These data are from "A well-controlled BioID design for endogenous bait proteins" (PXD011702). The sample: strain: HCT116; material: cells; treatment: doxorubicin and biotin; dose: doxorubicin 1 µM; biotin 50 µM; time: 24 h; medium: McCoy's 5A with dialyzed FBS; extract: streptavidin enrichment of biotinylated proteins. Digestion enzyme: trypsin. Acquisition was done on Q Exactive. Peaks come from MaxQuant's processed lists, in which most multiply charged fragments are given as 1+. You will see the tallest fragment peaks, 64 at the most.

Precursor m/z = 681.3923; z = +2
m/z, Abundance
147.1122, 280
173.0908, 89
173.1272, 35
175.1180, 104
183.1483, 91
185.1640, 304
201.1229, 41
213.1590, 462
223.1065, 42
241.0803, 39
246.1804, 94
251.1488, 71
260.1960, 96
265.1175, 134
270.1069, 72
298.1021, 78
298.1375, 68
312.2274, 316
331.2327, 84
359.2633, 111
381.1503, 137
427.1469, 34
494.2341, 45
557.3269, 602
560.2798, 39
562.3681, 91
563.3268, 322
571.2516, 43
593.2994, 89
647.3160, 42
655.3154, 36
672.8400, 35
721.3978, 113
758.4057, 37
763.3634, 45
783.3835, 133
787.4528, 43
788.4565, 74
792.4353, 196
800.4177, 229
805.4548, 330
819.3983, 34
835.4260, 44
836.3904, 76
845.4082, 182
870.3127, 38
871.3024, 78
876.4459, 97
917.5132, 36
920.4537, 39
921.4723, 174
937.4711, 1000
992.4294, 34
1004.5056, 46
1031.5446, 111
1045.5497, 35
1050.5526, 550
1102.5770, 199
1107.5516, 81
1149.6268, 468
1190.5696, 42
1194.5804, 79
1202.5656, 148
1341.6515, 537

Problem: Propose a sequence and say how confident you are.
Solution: IVVIHQDPEALK, probability 99%

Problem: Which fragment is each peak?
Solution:
- 937.4711: y8
- 557.3269: y5
- 1050.5526: y9
- 1149.6268: y10
- 213.1590: b2
- 805.4548: b7
- 312.2274: b3
- 185.1640: a2
- 147.1122: y1
- 800.4177: y7
- 1102.5770: b10
- 381.1503: int(HQD)
- 783.3835: y7-NH3
- 1031.5446: b9
- 260.1960: y2
- 562.3681: b5
- 331.2327: y3
- 251.1488: int(IH)
- 298.1375: int(PEA)
- 494.2341: int(IHQD)

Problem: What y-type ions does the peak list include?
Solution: y1, y2, y3, y5, y7, y8, y9 and y10.